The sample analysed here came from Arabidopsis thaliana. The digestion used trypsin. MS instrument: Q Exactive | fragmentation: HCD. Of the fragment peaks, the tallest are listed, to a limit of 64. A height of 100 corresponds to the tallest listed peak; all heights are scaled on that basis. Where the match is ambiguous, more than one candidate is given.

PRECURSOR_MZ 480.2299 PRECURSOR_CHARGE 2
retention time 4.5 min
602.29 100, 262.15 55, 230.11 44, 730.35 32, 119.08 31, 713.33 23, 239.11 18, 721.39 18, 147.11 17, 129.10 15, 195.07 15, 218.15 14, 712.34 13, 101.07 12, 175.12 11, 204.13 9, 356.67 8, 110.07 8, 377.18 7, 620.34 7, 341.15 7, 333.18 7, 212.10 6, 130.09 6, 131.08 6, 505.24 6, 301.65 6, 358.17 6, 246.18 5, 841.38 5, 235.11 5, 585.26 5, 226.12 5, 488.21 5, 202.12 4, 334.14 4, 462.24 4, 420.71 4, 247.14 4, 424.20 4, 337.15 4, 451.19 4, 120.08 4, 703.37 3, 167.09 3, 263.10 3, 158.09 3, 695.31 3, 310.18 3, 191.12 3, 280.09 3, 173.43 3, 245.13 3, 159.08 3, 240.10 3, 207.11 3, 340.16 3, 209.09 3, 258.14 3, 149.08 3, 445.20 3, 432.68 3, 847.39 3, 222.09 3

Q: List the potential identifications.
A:
1. TQQPQDSR - confident, 99%

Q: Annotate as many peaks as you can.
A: 101.07 imm Q; 158.09 y1-NH3+; 175.12 y1+; 202.12 a2+; 212.10 b2-H2O+; 226.12 int(QP); 230.11 b2+; 245.13 y2-NH3+; 262.15 y2+; 301.65 y5++; 340.16 b3-H2O+; 341.15 b3-NH3+; 356.67 y6-H2O++; 358.17 b3+; 377.18 y3+; 488.21 y4-NH3+; 505.24 y4+; 585.26 y5-NH3+; 602.29 y5+; 712.34 y6-H2O+; 713.33 y6-NH3+; 730.35 y6+; 841.38 y7-NH3+

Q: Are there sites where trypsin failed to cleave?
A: Missed sites: 0.

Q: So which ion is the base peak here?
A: m/z 602.29 is identified as y5+, representing the last 5 residues (PQDSR), charge 1+.